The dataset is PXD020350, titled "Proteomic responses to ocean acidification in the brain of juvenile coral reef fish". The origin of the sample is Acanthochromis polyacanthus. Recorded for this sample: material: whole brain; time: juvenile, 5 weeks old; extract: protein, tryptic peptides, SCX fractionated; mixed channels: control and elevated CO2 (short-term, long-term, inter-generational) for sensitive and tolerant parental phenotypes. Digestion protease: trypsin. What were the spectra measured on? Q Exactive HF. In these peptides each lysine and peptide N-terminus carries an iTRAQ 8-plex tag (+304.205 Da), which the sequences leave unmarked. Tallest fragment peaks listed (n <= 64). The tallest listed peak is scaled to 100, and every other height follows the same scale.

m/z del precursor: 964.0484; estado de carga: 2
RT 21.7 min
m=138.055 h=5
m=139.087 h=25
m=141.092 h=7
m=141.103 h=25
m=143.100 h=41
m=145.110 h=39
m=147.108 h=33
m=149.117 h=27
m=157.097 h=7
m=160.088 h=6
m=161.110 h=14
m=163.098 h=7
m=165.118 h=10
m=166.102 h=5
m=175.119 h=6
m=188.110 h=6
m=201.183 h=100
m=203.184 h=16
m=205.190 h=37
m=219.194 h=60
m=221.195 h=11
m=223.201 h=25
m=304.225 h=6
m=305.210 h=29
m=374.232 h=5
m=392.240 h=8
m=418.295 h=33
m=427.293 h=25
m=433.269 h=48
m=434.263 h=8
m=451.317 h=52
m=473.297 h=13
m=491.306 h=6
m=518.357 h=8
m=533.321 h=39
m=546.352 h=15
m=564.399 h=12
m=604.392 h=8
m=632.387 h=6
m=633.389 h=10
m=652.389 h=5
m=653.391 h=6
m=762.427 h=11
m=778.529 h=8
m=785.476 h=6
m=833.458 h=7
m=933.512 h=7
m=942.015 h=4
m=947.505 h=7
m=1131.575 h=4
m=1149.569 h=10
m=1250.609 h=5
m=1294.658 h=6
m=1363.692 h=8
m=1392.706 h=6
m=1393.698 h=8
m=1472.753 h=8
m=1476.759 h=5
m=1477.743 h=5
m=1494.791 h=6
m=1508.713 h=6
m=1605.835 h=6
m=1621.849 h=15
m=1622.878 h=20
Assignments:
- 451.317: y1
- 564.399: y2
- 778.529: y4
- 433.269: b1
- 546.352: b2
- 633.389: b3
- 762.427: b4
- 833.458: b5
- 947.505: b6
- 1149.569: b8
- 1250.609: b9
- 1363.692: b10
- 518.357: a2
- 305.210: whole tag
Leading candidate: QLSEANSDTILK (confidence 99%)
Monoisotopic mass: 1926.0883 Da | Mass error: -3.2 ppm | Share of listed intensity explained: 23% | Bond coverage: 10 of 11 | Protein: ATP synthase F(0) complex subunit e, mitochondrial (A0A3Q1EFL0) | Species: Acanthochromis polyacanthus | Residues whose order the peaks leave open: S7-D8